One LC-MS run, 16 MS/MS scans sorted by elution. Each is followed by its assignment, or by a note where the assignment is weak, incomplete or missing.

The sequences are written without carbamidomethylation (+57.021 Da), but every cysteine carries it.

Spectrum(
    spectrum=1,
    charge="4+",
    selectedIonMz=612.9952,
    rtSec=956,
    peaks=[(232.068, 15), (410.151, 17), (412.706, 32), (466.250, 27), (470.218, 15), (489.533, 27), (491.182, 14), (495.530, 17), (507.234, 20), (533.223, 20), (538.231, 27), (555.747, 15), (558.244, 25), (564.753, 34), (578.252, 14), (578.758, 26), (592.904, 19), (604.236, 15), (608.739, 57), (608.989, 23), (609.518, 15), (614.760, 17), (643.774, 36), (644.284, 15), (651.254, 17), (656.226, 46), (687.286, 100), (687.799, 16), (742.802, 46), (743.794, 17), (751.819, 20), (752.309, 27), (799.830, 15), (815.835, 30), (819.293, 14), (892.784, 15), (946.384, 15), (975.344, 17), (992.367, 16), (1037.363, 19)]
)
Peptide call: KGS(ph)STDYQESMDTDKDDPHGR (40%); or KGSS(ph)TDYQESMDTDKDDPHGR (40%); or KGSST(ph)DYQESMDTDKDDPHGR (10%)
Too few site-determining ions to place the modification firmly.
Fragment matches for the first candidate: b7++ (410.151); y7++ (412.706); y4+ (466.250); y8++ (470.218); b10-H3PO4++ (533.223); b6-H3PO4+ (558.244); y10++ (578.252); prec-NH3++++ (608.739); prec-NH3++++ 13C (608.989); y11++ (643.774); b6+ (656.226); y12++ (687.286); y13-H2O++ (742.802); y13++ (751.819); y14++ (815.835); b7+ (819.293); y16-NH3++ (946.384); b17++ (992.367)

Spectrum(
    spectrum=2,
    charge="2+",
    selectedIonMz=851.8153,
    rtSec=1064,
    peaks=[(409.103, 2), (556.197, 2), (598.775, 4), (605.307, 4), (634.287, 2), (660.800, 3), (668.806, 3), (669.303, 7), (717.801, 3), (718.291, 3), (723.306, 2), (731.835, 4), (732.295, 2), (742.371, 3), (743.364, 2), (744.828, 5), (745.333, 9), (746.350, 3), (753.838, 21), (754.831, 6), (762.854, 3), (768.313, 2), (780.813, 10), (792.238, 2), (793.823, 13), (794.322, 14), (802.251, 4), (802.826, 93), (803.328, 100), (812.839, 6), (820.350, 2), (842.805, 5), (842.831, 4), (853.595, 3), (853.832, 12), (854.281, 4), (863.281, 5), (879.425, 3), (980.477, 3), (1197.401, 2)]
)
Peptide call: S(ph)TS(ph)ATDTHHVEMAR (85%); or ST(ph)S(ph)ATDTHHVEMAR (10%)
Too few site-determining ions to place the modification firmly.
Fragment matches for the first candidate: y10++ (598.775); y5+ (605.307); y11++ (634.287); y12-H3PO4++ (668.806); y12++ (717.801); y6+ (742.371); y13++ (768.313); prec-H3PO4++ (802.826); prec-H3PO4++ 13C (803.328); prec-H2O++ (842.805); b8-H3PO4+ (863.281); y7+ (879.425); y8+ (980.477); b10+ (1197.401)

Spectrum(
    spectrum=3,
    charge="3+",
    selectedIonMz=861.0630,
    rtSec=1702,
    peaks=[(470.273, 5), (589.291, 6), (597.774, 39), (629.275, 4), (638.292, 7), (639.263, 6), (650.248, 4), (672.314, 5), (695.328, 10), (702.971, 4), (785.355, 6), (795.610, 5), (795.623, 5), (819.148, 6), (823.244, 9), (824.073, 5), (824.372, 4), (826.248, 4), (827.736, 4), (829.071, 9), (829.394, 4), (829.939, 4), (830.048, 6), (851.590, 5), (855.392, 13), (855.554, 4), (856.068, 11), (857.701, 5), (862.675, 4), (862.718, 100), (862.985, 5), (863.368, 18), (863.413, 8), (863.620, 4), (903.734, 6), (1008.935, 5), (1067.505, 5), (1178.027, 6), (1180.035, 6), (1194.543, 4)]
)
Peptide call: HSPTSEPTPPGDALPPVSS(ph)PHTHR (45%); or HSPTSEPTPPGDALPPVS(ph)SPHTHR (10%); or HSPTSEPTPPGDALPPVSSPHT(ph)HR (5%)
Too few site-determining ions to place the modification firmly.
Fragment matches for the first candidate: y10++ (597.774); b6+ (639.263); y15++ (824.372); prec-NH3+++ (855.392); y10+ (1194.543)

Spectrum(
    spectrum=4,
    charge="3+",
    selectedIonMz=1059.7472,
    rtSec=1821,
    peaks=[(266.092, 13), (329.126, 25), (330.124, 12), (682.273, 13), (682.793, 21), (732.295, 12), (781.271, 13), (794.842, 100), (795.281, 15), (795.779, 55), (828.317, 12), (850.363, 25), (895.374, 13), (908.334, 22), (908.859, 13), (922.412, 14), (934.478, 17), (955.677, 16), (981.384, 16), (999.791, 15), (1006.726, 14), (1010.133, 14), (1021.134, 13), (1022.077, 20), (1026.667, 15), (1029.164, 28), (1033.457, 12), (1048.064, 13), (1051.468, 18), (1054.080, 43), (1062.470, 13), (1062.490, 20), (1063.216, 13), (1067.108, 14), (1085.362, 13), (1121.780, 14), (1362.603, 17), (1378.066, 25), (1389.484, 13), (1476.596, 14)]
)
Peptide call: CPAPGDTQHS(ph)EEAEPEPSQEAESGSWER (40%); or CPAPGDT(ph)QHSEEAEPEPSQEAESGSWER (20%)
Too few site-determining ions to place the modification firmly.
Fragment matches for the first candidate: b3+ (329.126); y14++ (794.842); b14++ (795.281); y7+ (850.363); b16++ (908.334); prec-NH3+++ (1054.080); y12+ (1362.603); b12+ (1389.484)

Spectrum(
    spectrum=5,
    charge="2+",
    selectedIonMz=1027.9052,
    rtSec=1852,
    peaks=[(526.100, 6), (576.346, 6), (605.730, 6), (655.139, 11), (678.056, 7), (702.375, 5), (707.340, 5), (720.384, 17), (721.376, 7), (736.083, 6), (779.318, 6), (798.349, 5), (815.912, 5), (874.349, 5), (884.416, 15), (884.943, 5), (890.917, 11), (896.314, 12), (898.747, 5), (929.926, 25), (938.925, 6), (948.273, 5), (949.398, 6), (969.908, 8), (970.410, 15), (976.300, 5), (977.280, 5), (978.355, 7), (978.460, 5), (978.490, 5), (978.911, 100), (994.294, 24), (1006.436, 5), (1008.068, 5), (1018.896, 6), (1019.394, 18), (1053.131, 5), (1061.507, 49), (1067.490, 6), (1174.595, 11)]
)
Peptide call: S(ph)CS(ph)EEKIPEDGSLNTTK (90%)
Fragment matches: b4-H3PO4+ (526.100); b5-H3PO4+ (655.139); y7-H2O+ (702.375); y7+ (720.384); b7-H3PO4+ (896.314); b7-NH3+ (977.280); prec-H3PO4++ (978.911); b7+ (994.294); prec-H2O++ (1018.896); prec-NH3++ (1019.394); y10+ (1061.507); y11+ (1174.595)

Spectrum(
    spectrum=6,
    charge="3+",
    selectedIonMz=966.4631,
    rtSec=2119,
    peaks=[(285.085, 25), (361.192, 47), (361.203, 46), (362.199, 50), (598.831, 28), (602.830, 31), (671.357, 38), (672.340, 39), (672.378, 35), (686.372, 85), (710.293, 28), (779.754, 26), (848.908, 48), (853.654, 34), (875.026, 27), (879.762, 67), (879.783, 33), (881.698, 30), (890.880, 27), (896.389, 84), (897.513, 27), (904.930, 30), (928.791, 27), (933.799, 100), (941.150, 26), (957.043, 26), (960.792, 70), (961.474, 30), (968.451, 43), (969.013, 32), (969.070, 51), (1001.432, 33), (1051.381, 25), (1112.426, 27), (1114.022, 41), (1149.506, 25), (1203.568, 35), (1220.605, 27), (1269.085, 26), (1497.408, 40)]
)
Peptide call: SSSPALKPKPNPPS(ph)PENTASSAPVDWR (70%); or SSSPALKPKPNPPSPENTAS(ph)SAPVDWR (5%); or SSSPALKPKPNPPSPENTASS(ph)APVDWR (5%)
Too few site-determining ions to place the modification firmly.
Fragment matches for the first candidate: y2+ (361.203); b12++ (602.830); b7+ (671.357); y5+ (672.340); b17++ (904.930); prec-H3PO4+++ (933.799); prec-NH3+++ (960.792); y18++ (1001.432); y20++ (1114.022); y11+ (1203.568); b25++ (1269.085)

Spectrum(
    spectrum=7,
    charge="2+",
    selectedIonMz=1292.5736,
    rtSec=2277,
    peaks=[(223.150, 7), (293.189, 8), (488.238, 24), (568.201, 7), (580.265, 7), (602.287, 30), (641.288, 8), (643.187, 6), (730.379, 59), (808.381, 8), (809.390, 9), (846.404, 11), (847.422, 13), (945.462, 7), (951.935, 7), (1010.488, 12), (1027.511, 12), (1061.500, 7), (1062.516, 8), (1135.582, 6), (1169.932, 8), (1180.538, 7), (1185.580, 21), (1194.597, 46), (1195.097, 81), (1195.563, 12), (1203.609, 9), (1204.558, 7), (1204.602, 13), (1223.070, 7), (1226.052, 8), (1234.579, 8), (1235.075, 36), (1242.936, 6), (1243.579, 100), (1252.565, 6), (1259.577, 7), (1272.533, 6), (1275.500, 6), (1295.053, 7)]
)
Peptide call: HLDVDLDRQSLS(ph)S(ph)IDKNPSER (40%); or HLDVDLDRQS(ph)LSS(ph)IDKNPSER (35%); or HLDVDLDRQS(ph)LS(ph)SIDKNPSER (10%)
Too few site-determining ions to place the modification firmly.
Fragment matches for the first candidate: a2+ (223.150); y4+ (488.238); b5+ (580.265); y5+ (602.287); y6+ (730.379); b7+ (808.381); y9-H3PO4+ (1027.511); prec-H3PO4++ (1243.579)

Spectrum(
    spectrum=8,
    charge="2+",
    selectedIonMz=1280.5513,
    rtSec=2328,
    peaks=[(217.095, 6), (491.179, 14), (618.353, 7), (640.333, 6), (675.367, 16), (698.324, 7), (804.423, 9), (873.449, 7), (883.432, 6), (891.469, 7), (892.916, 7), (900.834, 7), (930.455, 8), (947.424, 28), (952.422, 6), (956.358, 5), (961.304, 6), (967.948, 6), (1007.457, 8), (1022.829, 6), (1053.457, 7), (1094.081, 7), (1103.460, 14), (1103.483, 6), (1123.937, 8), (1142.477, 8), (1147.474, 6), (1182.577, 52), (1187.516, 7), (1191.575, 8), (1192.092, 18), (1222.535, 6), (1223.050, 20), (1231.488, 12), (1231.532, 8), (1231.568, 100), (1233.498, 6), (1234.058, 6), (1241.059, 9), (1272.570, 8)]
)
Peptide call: VGLSPDS(ph)PAGDRNSVGS(ph)EGSVGSIR (60%); or VGLSPDSPAGDRNS(ph)VGS(ph)EGSVGSIR (15%); or VGLSPDS(ph)PAGDRNS(ph)VGSEGSVGSIR (10%)
Too few site-determining ions to place the modification firmly.
Fragment matches for the first candidate: y6+ (618.353); y7+ (675.367); y8+ (804.423); y9-H3PO4+ (873.449); y10-H3PO4+ (930.455); y19-H3PO4++ (947.424); y21-H3PO4++ (1053.457); prec-H3PO4++ (1231.568)

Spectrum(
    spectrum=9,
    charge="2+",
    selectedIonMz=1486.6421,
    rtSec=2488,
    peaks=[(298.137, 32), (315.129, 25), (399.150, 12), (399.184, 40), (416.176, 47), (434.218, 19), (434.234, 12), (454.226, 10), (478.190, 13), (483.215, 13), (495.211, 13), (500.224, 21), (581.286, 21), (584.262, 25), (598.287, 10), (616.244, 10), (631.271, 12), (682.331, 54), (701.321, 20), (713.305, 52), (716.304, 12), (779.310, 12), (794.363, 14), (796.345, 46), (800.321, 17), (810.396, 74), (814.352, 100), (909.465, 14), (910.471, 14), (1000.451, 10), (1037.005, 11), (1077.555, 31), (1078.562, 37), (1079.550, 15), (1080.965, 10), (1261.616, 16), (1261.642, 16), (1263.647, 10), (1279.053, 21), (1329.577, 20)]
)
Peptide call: NAETPAETPTTAEACS(ph)PSPAVQTFSEAK (75%); or NAETPAETPTTAEACSPS(ph)PAVQTFSEAK (10%)
Too few site-determining ions to place the modification firmly.
Fragment matches for the first candidate: internal-PAE (298.137); b3+ (315.129); b4-NH3+ (399.150); internal-AETP (399.184); b4+ (416.176); y4+ (434.218); b5-H2O+ (495.211); y5+ (581.286); b6+ (584.262); y6+ (682.331); b7+ (713.305); b8-H2O+ (796.345); y7+ (810.396); b8+ (814.352); y8+ (909.465); y8+ 13C (910.471); y10+ (1077.555); y10+ 13C (1078.562); y12+ (1261.642); y24++ (1279.053); y25++ (1329.577)

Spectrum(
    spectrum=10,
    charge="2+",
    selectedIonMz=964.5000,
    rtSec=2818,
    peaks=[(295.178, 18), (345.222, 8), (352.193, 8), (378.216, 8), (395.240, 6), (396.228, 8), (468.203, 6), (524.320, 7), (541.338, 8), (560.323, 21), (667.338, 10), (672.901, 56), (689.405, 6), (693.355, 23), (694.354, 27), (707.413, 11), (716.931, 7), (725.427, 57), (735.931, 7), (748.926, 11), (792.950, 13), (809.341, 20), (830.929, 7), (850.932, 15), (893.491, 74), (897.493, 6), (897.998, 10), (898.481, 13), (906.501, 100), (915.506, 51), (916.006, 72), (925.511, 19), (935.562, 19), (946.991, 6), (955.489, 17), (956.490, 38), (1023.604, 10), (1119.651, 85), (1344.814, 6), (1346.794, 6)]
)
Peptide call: DLSTS(ph)PKPSPIPSPVLGR (65%); or DLS(ph)TSPKPSPIPSPVLGR (15%); or DLST(ph)SPKPSPIPSPVLGR (10%)
Too few site-determining ions to place the modification firmly.
Fragment matches for the first candidate: y3+ (345.222); y5-NH3+ (524.320); y5+ (541.338); y11++ (560.323); y13++ (672.901); y7-H2O+ (707.413); y7+ (725.427); b7+ (809.341); prec-H3PO4++ (915.506); prec-H3PO4++ 13C (916.006); y9+ (935.562); prec-H2O++ (955.489); y11+ (1119.651)

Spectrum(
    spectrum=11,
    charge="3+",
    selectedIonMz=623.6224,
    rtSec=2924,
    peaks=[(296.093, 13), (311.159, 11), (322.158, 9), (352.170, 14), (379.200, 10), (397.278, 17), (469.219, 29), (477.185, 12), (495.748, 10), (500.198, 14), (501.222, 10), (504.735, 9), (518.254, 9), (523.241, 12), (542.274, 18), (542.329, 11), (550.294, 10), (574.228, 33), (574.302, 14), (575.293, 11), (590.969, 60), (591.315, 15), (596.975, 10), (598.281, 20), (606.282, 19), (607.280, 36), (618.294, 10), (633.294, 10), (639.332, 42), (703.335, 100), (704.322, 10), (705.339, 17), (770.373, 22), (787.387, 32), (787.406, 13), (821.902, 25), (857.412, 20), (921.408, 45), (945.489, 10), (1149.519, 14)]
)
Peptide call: KS(ph)PTLLEVSMPHFM(ox)R (98%)
Fragment matches: y2+ (322.158); y5++ (352.170); y3+ (469.219); b9++ (518.254); prec-H3PO4+++ (590.969); y4+ (606.282); b5+ (607.280); y5-CH4SO+ (639.332); y5+ (703.335); y6-CH4SO+ (770.373); y13++ (787.406); y14-H3PO4++ (821.902); y7-CH4SO+ (857.412); y7+ (921.408); y9+ (1149.519)

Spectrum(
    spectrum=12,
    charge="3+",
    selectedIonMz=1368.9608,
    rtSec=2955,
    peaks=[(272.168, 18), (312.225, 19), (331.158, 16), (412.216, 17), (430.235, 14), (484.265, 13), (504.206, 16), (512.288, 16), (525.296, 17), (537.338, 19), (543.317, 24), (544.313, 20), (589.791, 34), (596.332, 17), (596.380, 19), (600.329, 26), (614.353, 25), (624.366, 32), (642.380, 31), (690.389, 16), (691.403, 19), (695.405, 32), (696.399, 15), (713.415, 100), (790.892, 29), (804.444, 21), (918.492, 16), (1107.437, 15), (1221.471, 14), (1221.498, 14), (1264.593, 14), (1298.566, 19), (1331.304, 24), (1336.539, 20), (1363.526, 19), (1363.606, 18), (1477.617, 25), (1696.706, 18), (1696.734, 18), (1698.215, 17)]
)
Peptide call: no reliable match

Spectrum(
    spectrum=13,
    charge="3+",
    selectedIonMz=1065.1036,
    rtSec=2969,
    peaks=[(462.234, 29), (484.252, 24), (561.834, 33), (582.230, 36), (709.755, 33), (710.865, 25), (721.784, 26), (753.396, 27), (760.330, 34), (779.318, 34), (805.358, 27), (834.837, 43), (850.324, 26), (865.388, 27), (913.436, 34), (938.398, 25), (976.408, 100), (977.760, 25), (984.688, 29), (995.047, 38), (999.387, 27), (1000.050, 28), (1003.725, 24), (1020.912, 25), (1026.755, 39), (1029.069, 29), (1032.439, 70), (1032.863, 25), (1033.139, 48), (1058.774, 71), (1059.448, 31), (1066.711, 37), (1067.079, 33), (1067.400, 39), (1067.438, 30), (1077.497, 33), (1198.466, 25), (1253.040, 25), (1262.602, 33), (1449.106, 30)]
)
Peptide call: S(ph)VPAFLQDESDDRETDTASES(ph)SYQLSR (20%); or S(ph)VPAFLQDESDDRETDTAS(ph)ESSYQLSR (15%); or S(ph)VPAFLQDES(ph)DDRETDTASESSYQLSR (10%)
Too few site-determining ions to place the modification firmly.
Fragment matches for the first candidate: b5-H3PO4+ (484.252); b5+ (582.230); y6+ (753.396); b7-H2O+ (805.358); b8+ (938.398); y25+++ (976.408); b18-NH3++ (1020.912); prec-H3PO4+++ (1032.439); b9+ (1067.438)

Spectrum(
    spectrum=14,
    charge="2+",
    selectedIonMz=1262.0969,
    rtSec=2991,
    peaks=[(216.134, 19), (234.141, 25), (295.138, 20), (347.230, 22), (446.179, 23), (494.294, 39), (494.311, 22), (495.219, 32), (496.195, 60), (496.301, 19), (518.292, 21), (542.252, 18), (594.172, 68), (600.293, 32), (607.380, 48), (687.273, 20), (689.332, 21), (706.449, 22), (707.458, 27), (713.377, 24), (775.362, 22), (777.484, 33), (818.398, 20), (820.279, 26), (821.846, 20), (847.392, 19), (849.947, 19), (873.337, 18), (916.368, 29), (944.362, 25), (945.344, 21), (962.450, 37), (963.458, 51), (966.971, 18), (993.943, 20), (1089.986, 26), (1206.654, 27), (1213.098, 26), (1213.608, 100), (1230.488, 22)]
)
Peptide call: SMAHS(ph)PGPVSQASPGTSSAVLFLSK (60%); or S(ph)MAHSPGPVSQASPGTSSAVLFLSK (30%)
Too few site-determining ions to place the modification firmly.
Fragment matches for the first candidate: y2-H2O+ (216.134); y2+ (234.141); y3+ (347.230); y4+ (494.294); b5-H3PO4+ (496.195); b5+ (594.172); y5+ (607.380); y6+ (706.449); y7+ (777.484); a9+ (916.368); b9+ (944.362); y12+ (1206.654); prec-H3PO4++ (1213.098); b12+ (1230.488)

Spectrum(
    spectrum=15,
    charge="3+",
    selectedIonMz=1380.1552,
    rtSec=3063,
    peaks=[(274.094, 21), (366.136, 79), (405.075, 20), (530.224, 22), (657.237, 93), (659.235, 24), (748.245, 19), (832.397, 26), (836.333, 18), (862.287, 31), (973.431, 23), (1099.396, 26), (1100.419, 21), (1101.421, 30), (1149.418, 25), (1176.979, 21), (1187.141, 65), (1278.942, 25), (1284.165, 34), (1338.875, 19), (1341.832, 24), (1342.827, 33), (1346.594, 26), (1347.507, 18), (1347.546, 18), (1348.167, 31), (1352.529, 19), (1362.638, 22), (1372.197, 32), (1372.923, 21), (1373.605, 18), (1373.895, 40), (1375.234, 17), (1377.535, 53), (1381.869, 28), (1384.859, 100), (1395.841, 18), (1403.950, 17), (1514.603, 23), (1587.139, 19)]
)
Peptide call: EDEDGMANEDELDNTYTGS(ph)GDEDALS(ph)EEDDELGEAAK (35%); or EDEDGMANEDELDNTYT(ph)GSGDEDALS(ph)EEDDELGEAAK (20%)
Too few site-determining ions to place the modification firmly.
Fragment matches for the first candidate: y10-NH3++ (530.224); b7+ (748.245); y8+ (832.397); y15++ (836.333); b8+ (862.287); y21-H3PO4++ (1100.419); y21++ (1149.418); prec-H3PO4+++ (1347.507)

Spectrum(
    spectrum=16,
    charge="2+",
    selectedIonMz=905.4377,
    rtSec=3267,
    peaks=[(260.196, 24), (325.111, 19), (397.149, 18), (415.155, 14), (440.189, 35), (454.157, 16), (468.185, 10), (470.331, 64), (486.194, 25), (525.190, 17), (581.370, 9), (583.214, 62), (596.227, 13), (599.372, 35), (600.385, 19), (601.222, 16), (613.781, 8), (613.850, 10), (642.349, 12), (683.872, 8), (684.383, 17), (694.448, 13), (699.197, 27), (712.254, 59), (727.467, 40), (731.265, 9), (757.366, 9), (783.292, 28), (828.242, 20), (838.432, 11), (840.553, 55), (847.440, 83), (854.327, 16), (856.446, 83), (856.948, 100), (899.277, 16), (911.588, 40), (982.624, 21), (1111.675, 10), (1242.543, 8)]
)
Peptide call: (pyro)-QFSS(ph)ADEAALKEPIIK (85%); or (pyro)-QFS(ph)SADEAALKEPIIK (10%)
Too few site-determining ions to place the modification firmly.
Fragment matches for the first candidate: y2+ (260.196); b4-H3PO4+ (415.155); y4+ (470.331); b5-H3PO4+ (486.194); y5+ (599.372); b6-H3PO4+ (601.222); y11++ (613.850); y13-H3PO4++ (683.872); b6+ (699.197); y6+ (727.467); b7+ (828.242); y7+ (840.553); prec-H3PO4++ (856.446); prec-H3PO4++ 13C (856.948); b8+ (899.277); y8+ (911.588); y9+ (982.624); y10+ (1111.675)

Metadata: The sample was taken from Homo sapiens. Enzymatic digestion was performed using trypsin. Run on autoflex.